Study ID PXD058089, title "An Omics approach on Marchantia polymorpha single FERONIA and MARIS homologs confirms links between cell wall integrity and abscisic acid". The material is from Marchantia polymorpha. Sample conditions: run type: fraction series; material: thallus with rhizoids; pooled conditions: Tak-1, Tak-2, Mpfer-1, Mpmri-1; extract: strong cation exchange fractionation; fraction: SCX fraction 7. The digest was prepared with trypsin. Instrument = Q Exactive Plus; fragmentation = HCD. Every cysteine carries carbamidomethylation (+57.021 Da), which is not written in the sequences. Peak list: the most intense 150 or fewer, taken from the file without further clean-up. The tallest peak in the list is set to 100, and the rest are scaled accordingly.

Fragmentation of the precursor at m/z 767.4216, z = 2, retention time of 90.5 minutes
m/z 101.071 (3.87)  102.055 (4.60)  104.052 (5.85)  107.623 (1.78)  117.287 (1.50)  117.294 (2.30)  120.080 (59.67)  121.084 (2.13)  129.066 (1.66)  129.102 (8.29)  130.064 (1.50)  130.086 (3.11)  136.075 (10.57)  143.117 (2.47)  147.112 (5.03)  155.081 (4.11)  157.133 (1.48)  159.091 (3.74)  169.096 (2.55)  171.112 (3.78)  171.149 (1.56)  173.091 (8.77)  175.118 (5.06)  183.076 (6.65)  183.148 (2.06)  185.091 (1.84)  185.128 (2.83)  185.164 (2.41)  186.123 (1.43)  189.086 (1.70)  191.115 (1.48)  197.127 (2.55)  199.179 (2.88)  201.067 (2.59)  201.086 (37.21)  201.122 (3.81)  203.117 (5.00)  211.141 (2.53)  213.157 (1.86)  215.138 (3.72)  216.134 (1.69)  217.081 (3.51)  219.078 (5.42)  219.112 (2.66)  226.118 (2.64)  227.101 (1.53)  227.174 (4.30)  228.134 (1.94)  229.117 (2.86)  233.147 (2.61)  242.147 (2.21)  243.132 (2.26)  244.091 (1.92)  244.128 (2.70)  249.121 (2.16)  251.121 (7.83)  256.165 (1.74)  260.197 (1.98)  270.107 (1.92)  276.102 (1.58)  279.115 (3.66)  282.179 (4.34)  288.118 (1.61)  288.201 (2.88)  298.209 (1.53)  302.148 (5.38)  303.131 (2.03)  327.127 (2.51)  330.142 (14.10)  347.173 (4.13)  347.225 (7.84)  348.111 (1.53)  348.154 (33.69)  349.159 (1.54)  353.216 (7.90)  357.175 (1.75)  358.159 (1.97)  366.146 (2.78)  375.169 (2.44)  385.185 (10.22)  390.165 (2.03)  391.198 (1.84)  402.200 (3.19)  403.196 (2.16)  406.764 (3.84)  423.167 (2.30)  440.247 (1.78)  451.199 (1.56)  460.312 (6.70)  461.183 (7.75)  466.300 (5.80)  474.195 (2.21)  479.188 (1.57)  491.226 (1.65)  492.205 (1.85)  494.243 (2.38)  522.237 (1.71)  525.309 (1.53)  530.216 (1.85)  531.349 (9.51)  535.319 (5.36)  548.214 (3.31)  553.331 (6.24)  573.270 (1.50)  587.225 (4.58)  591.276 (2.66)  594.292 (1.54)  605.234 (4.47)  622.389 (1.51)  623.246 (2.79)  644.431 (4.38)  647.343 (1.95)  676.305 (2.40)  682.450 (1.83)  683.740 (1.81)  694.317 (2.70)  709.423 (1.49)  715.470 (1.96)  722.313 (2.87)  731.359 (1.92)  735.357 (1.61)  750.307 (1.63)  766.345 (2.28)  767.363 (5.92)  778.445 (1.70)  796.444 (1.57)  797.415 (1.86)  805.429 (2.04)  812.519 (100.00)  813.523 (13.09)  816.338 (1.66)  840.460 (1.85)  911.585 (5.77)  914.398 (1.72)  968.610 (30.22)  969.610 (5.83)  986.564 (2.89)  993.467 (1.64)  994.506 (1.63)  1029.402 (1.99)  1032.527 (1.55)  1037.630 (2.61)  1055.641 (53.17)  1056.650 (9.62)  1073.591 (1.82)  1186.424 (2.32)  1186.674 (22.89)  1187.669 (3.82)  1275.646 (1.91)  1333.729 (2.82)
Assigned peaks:
y8	812.519
F immonium	120.080
y11	1055.641
b2	201.086
b3	348.154
y10	968.610
y12	1186.674
b3-H2O	330.142
y8 iso1	813.523
y11 iso1	1056.650
y5	531.349
a2	173.091
y1-H2O	129.102
internal-PAIA	353.216
y3	347.225
internal-FM-CO	251.121
b4-H2O	461.183
y4	460.312
b2-H2O	183.076
internal-PAIALS	553.331
M immonium	104.052
y10 iso1	969.610
internal-PAIAL	466.300
y9	911.585
internal-MS	219.078
y1	147.112
a1	102.055
b6-H2O	605.234
y6	644.431
internal-PAI	282.179
y8 2+	406.764
y12 iso1	1187.669
internal-LS	201.122
internal-FM	279.115
b5-H2O	548.214
y1-NH3	130.086
b7	722.313
internal-AI	185.128
b6	623.246
internal-FMS	366.146
a7	694.317
internal-SGV	244.128
internal-AF	219.112
internal-SGV-H2O	226.118
y11-H2O	1037.630
internal-MS-H2O	201.067
internal-VP	197.127
internal-PA	169.096
internal-MSGV	375.169
internal-FMSG	423.167
F immonium iso1	121.084
y2	260.197
y7	715.470
internal-AIA	256.165
internal-MSG	276.102
b4	479.188
a4	451.199
b3 iso1	349.159
internal-IAL	298.209
internal-AI-CO	157.133
internal-AF-CO	191.115
Peptide call: EAFMSGVPAIALSLK, probability 99%
Modified residues: none
Formula: C70H116N16O20S
Precursor error: +0.9 ppm
Bonds covered: 13 of 14
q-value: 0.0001
From protein: Survival protein SurE-like phosphatase/nucleotidase domain-containing protein (AXG93_2931s1500, A0A176VVX2)
Position in protein: 190-204
Organism: Marchantia polymorpha
Stretches of unproven order: E1-A2